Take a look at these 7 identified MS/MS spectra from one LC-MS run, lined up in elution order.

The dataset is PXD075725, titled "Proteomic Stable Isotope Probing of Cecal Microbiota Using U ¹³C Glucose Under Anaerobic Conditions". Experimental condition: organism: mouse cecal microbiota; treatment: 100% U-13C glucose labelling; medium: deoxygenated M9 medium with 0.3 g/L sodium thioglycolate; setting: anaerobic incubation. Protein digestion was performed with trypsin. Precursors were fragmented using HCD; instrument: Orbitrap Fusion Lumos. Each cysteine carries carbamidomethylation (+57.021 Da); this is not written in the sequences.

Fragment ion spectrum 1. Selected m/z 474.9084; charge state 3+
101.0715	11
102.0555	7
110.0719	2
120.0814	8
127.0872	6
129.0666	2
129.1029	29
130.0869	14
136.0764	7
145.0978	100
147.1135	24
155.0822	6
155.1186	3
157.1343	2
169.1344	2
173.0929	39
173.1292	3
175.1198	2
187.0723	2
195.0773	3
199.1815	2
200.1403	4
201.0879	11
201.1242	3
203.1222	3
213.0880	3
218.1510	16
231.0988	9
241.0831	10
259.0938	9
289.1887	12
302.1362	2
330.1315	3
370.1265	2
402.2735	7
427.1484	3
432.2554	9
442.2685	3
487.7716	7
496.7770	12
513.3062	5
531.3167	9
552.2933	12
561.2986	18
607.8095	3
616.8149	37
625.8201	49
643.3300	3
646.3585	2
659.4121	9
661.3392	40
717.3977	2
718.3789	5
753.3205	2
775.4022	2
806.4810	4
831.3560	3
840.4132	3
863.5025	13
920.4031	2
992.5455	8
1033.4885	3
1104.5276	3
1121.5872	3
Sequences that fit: {"TAEEEGFKEIAAK": 0.99}
Elemental formula: C62H99N15O23
Calculated monoisotopic mass: 1421.7038 Da
Precursor error: -0.3 ppm
Backbone bonds with an ion: 12 of 12
Annotated peaks:
101.0715	11	none
102.0555	7	imm(E)
110.0719	2	none
120.0814	8	imm(F)
127.0872	6	none
129.0666	2	none
129.1029	29	y1-H2O
130.0869	14	y1-NH3
136.0764	7	none
145.0978	100	y3++
147.1135	24	y1
155.0822	6	b2-H2O
155.1186	3	none
157.1343	2	none
169.1344	2	none
173.0929	39	b2
173.1292	3	none
175.1198	2	none
187.0723	2	internal EG
195.0773	3	none
199.1815	2	none
200.1403	4	y2-H2O
201.0879	11	internal AE
201.1242	3	y2-NH3
203.1222	3	none
213.0880	3	none
218.1510	16	y2
231.0988	9	internal EE-CO
241.0831	10	internal EE-H2O
259.0938	9	internal EE
289.1887	12	y3
302.1362	2	b3
330.1315	3	internal AEE
370.1265	2	none
402.2735	7	y4
427.1484	3	none
432.2554	9	y8++
442.2685	3	internal KEIA
487.7716	7	y9-H2O++
496.7770	12	y9++
513.3062	5	y5-H2O
531.3167	9	y5
552.2933	12	y10-H2O++
561.2986	18	y10++
607.8095	3	none
616.8149	37	y11-H2O++
625.8201	49	y11++
643.3300	3	none
646.3585	2	none
659.4121	9	y6
661.3392	40	y12++
717.3977	2	none
718.3789	5	none
753.3205	2	none
775.4022	2	none
806.4810	4	y7
831.3560	3	none
840.4132	3	none
863.5025	13	y8
920.4031	2	none
992.5455	8	y9
1033.4885	3	none
1104.5276	3	none
1121.5872	3	y10

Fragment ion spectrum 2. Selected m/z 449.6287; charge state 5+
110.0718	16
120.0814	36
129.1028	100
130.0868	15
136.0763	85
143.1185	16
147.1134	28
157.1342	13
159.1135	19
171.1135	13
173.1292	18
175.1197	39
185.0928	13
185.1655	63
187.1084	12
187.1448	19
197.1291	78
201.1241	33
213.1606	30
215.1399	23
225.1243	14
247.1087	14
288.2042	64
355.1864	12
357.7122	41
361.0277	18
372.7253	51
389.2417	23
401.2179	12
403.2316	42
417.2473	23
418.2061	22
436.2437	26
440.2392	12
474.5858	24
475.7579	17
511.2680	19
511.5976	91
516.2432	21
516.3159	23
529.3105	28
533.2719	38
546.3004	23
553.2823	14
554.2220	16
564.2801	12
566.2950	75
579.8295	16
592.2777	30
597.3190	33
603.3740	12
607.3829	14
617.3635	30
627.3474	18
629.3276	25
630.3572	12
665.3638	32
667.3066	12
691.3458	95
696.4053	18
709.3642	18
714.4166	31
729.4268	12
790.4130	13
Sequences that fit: {"ISHDDVVEYDDKVVTPERK": 0.90}
Elemental formula: C97H154N26O35
Calculated monoisotopic mass: 2243.1070 Da
Precursor error: +0.1 ppm
Backbone bonds with an ion: 6 of 18
Annotated peaks:
110.0718	16	imm(H)
120.0814	36	none
129.1028	100	y1-H2O
130.0868	15	y1-NH3
136.0763	85	imm(Y)
143.1185	16	none
147.1134	28	y1
157.1342	13	none
159.1135	19	none
171.1135	13	none
173.1292	18	a2
175.1197	39	none
185.0928	13	none
185.1655	63	none
187.1084	12	none
187.1448	19	none
197.1291	78	none
201.1241	33	b2
213.1606	30	none
215.1399	23	none
225.1243	14	none
247.1087	14	none
288.2042	64	none
355.1864	12	none
357.7122	41	none
361.0277	18	none
372.7253	51	none
389.2417	23	none
401.2179	12	none
403.2316	42	none
417.2473	23	none
418.2061	22	none
436.2437	26	none
440.2392	12	none
474.5858	24	none
475.7579	17	none
511.2680	19	none
511.5976	91	none
516.2432	21	none
516.3159	23	none
529.3105	28	y4
533.2719	38	none
546.3004	23	none
553.2823	14	none
554.2220	16	none
564.2801	12	none
566.2950	75	none
579.8295	16	none
592.2777	30	none
597.3190	33	none
603.3740	12	none
607.3829	14	none
617.3635	30	none
627.3474	18	none
629.3276	25	none
630.3572	12	y5
665.3638	32	none
667.3066	12	b6
691.3458	95	none
696.4053	18	none
709.3642	18	none
714.4166	31	none
729.4268	12	y6
790.4130	13	none

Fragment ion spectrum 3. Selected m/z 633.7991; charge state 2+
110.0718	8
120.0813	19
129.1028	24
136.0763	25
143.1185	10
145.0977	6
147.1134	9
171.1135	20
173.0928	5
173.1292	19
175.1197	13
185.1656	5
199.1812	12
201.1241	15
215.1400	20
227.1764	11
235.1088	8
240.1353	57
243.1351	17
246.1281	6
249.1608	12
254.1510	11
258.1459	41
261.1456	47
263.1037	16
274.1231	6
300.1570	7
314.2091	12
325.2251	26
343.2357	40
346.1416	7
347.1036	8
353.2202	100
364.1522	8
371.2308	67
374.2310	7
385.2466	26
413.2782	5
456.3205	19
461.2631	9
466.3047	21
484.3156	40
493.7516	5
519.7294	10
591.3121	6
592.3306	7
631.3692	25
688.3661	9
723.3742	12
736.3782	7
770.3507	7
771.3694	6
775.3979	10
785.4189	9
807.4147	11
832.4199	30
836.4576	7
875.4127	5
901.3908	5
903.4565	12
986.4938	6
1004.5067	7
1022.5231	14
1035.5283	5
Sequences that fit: {"FDTAGSAEEIAR": 0.90}
Elemental formula: C53H83N15O21
Calculated monoisotopic mass: 1265.5888 Da
Precursor error: -4.1 ppm
Backbone bonds with an ion: 6 of 11
Annotated peaks:
110.0718	8	none
120.0813	19	imm(F)
129.1028	24	none
136.0763	25	none
143.1185	10	none
145.0977	6	none
147.1134	9	none
171.1135	20	none
173.0928	5	none
173.1292	19	none
175.1197	13	y1
185.1656	5	none
199.1812	12	none
201.1241	15	none
215.1400	20	none
227.1764	11	none
235.1088	8	a2
240.1353	57	none
243.1351	17	none
246.1281	6	none
249.1608	12	none
254.1510	11	none
258.1459	41	none
261.1456	47	none
263.1037	16	b2
274.1231	6	none
300.1570	7	none
314.2091	12	none
325.2251	26	none
343.2357	40	none
346.1416	7	b3-H2O
347.1036	8	none
353.2202	100	none
364.1522	8	b3
371.2308	67	none
374.2310	7	none
385.2466	26	none
413.2782	5	none
456.3205	19	none
461.2631	9	none
466.3047	21	none
484.3156	40	none
493.7516	5	y10-H2O++
519.7294	10	none
591.3121	6	none
592.3306	7	none
631.3692	25	none
688.3661	9	y6
723.3742	12	none
736.3782	7	none
770.3507	7	none
771.3694	6	none
775.3979	10	y7
785.4189	9	none
807.4147	11	none
832.4199	30	y8
836.4576	7	none
875.4127	5	none
901.3908	5	none
903.4565	12	y9
986.4938	6	y10-H2O
1004.5067	7	y10
1022.5231	14	none
1035.5283	5	none

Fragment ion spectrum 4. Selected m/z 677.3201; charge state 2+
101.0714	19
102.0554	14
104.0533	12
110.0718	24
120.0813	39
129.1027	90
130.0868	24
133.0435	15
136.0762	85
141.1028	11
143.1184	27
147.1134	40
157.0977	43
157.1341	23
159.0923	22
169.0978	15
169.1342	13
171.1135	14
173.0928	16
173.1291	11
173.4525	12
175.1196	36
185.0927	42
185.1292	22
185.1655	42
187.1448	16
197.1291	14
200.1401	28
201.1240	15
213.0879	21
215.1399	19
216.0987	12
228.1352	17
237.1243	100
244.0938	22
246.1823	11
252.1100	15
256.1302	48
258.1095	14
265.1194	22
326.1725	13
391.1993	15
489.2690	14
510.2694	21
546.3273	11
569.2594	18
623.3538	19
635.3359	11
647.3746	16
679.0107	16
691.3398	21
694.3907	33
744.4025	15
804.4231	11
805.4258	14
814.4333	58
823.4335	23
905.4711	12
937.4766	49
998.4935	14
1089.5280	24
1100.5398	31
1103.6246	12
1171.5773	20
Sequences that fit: {"TYSGMPLDGADVK": 0.90}
Elemental formula: C58H92N14O21S
Calculated monoisotopic mass: 1352.6282 Da
Precursor error: -1.9 ppm
Backbone bonds with an ion: 5 of 12
Annotated peaks:
101.0714	19	none
102.0554	14	none
104.0533	12	imm(M)
110.0718	24	none
120.0813	39	none
129.1027	90	y1-H2O
130.0868	24	y1-NH3
133.0435	15	none
136.0762	85	imm(Y)
141.1028	11	none
143.1184	27	none
147.1134	40	y1
157.0977	43	none
157.1341	23	none
159.0923	22	none
169.0978	15	none
169.1342	13	none
171.1135	14	none
173.0928	16	none
173.1291	11	none
173.4525	12	none
175.1196	36	none
185.0927	42	none
185.1292	22	none
185.1655	42	none
187.1448	16	none
197.1291	14	none
200.1401	28	none
201.1240	15	none
213.0879	21	none
215.1399	19	none
216.0987	12	none
228.1352	17	none
237.1243	100	a2
244.0938	22	internal DGA
246.1823	11	y2
252.1100	15	none
256.1302	48	none
258.1095	14	none
265.1194	22	b2
326.1725	13	internal PLD
391.1993	15	none
489.2690	14	y5
510.2694	21	none
546.3273	11	none
569.2594	18	internal PLDGAD
623.3538	19	none
635.3359	11	none
647.3746	16	none
679.0107	16	none
691.3398	21	none
694.3907	33	none
744.4025	15	none
804.4231	11	none
805.4258	14	none
814.4333	58	y8
823.4335	23	none
905.4711	12	none
937.4766	49	none
998.4935	14	none
1089.5280	24	y11
1100.5398	31	none
1103.6246	12	none
1171.5773	20	none

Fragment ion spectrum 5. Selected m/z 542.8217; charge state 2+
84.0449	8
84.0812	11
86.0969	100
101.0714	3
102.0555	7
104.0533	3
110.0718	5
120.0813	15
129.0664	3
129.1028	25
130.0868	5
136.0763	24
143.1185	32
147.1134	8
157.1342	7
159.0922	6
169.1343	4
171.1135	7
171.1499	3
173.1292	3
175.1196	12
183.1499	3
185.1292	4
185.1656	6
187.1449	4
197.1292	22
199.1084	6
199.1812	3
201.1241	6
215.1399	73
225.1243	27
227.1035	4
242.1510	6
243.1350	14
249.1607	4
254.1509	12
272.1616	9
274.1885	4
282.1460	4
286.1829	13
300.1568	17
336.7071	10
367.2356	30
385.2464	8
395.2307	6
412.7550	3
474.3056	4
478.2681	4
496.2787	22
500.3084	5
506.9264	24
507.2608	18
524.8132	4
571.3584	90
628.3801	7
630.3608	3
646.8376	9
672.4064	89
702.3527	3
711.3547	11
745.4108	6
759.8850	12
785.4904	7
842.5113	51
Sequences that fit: {"ELGITPTVVR": 0.99}
Elemental formula: C48H85N13O15
Calculated monoisotopic mass: 1083.6288 Da
Precursor error: +0.0 ppm
Backbone bonds with an ion: 7 of 9
Annotated peaks:
84.0449	8	imm(E-H2O)
84.0812	11	none
86.0969	100	imm(L/I)
101.0714	3	none
102.0555	7	a1
104.0533	3	none
110.0718	5	none
120.0813	15	none
129.0664	3	none
129.1028	25	none
130.0868	5	none
136.0763	24	none
143.1185	32	internal LG-CO
147.1134	8	none
157.1342	7	none
159.0922	6	none
169.1343	4	none
171.1135	7	internal LG
171.1499	3	none
173.1292	3	internal TV-CO
175.1196	12	y1
183.1499	3	none
185.1292	4	none
185.1656	6	none
187.1449	4	none
197.1292	22	none
199.1084	6	internal TP
199.1812	3	none
201.1241	6	internal TV
215.1399	73	a2
225.1243	27	b2-H2O
227.1035	4	none
242.1510	6	none
243.1350	14	b2
249.1607	4	none
254.1509	12	none
272.1616	9	a3
274.1885	4	y2
282.1460	4	b3-H2O
286.1829	13	y5++
300.1568	17	b3
336.7071	10	y6++
367.2356	30	none
385.2464	8	internal LGIT
395.2307	6	b4-H2O
412.7550	3	y8-H2O++
474.3056	4	y4
478.2681	4	none
496.2787	22	b5-H2O
500.3084	5	none
506.9264	24	none
507.2608	18	none
524.8132	4	none
571.3584	90	y5
628.3801	7	none
630.3608	3	none
646.8376	9	none
672.4064	89	y6
702.3527	3	none
711.3547	11	none
745.4108	6	none
759.8850	12	none
785.4904	7	y7
842.5113	51	y8

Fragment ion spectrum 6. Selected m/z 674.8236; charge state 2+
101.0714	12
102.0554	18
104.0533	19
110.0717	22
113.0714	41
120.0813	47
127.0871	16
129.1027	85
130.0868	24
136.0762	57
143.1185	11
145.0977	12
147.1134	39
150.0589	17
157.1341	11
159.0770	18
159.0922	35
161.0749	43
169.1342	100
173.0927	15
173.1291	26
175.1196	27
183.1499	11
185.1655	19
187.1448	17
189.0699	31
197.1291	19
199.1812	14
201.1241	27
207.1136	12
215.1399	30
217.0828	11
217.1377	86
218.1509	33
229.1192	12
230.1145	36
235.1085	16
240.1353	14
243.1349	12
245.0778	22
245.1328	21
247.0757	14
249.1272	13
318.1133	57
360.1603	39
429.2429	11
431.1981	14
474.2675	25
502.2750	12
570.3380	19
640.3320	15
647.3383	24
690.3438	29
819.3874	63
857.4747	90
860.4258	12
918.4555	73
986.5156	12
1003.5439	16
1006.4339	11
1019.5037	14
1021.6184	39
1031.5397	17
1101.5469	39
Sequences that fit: {"GMEIVETDLGER": 0.99}
Elemental formula: C55H93N15O22S
Calculated monoisotopic mass: 1347.6340 Da
Precursor error: -1.0 ppm
Backbone bonds with an ion: 7 of 11
Annotated peaks:
101.0714	12	none
102.0554	18	imm(E)
104.0533	19	imm(M)
110.0717	22	none
113.0714	41	none
120.0813	47	none
127.0871	16	none
129.1027	85	none
130.0868	24	none
136.0762	57	none
143.1185	11	none
145.0977	12	none
147.1134	39	none
150.0589	17	none
157.1341	11	none
159.0770	18	none
159.0922	35	none
161.0749	43	a2
169.1342	100	none
173.0927	15	none
173.1291	26	none
175.1196	27	y1
183.1499	11	none
185.1655	19	none
187.1448	17	none
189.0699	31	b2
197.1291	19	none
199.1812	14	none
201.1241	27	none
207.1136	12	none
215.1399	30	none
217.0828	11	none
217.1377	86	none
218.1509	33	none
229.1192	12	none
230.1145	36	none
235.1085	16	none
240.1353	14	none
243.1349	12	none
245.0778	22	none
245.1328	21	none
247.0757	14	none
249.1272	13	none
318.1133	57	b3
360.1603	39	none
429.2429	11	none
431.1981	14	b4
474.2675	25	y4
502.2750	12	none
570.3380	19	none
640.3320	15	none
647.3383	24	none
690.3438	29	y6
819.3874	63	y7
857.4747	90	none
860.4258	12	none
918.4555	73	y8
986.5156	12	none
1003.5439	16	none
1006.4339	11	none
1019.5037	14	none
1021.6184	39	none
1031.5397	17	y9
1101.5469	39	none

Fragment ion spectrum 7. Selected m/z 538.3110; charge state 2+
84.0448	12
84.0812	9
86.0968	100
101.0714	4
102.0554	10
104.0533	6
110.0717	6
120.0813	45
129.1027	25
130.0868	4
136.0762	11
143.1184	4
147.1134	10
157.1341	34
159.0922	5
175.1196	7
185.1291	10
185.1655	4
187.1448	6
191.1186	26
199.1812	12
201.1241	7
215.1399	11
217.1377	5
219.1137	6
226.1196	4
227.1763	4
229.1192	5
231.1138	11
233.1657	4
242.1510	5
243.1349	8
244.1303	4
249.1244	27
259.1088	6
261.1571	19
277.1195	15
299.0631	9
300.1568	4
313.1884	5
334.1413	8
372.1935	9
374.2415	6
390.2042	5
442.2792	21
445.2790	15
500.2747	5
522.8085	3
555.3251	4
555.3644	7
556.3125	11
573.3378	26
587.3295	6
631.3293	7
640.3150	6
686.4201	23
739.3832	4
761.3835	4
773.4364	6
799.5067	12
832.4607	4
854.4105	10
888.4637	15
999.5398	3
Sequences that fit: {"EFLIQAINK": 0.99}
Elemental formula: C50H82N12O14
Calculated monoisotopic mass: 1074.6073 Da
Precursor error: +0.1 ppm
Backbone bonds with an ion: 7 of 8
Annotated peaks:
84.0448	12	imm(E-H2O)
84.0812	9	imm(K-NH3)
86.0968	100	imm(L/I)
101.0714	4	imm(Q)
102.0554	10	a1
104.0533	6	none
110.0717	6	none
120.0813	45	imm(F)
129.1027	25	y1-H2O
130.0868	4	y1-NH3
136.0762	11	none
143.1184	4	none
147.1134	10	y1
157.1341	34	none
159.0922	5	none
175.1196	7	none
185.1291	10	none
185.1655	4	none
187.1448	6	none
191.1186	26	none
199.1812	12	internal LI-CO
201.1241	7	none
215.1399	11	none
217.1377	5	none
219.1137	6	none
226.1196	4	none
227.1763	4	internal LI
229.1192	5	none
231.1138	11	none
233.1657	4	none
242.1510	5	internal IQ
243.1349	8	none
244.1303	4	y2-NH3
249.1244	27	a2
259.1088	6	b2-H2O
261.1571	19	y2
277.1195	15	b2
299.0631	9	none
300.1568	4	none
313.1884	5	internal IQA
334.1413	8	none
372.1935	9	b3-H2O
374.2415	6	y3
390.2042	5	b3
442.2792	21	none
445.2790	15	y4
500.2747	5	none
522.8085	3	none
555.3251	4	none
555.3644	7	none
556.3125	11	y5-NH3
573.3378	26	y5
587.3295	6	none
631.3293	7	none
640.3150	6	none
686.4201	23	y6
739.3832	4	none
761.3835	4	none
773.4364	6	none
799.5067	12	y7
832.4607	4	none
854.4105	10	none
888.4637	15	none
999.5398	3	none
Probable second peptide in the scan: AIDSMIPIGR, 2+, precursor 536.79. Ions: y1 175.12, b2 185.13, b3 300.16, y4 442.28, y5 555.36, y7 773.44, y8 888.46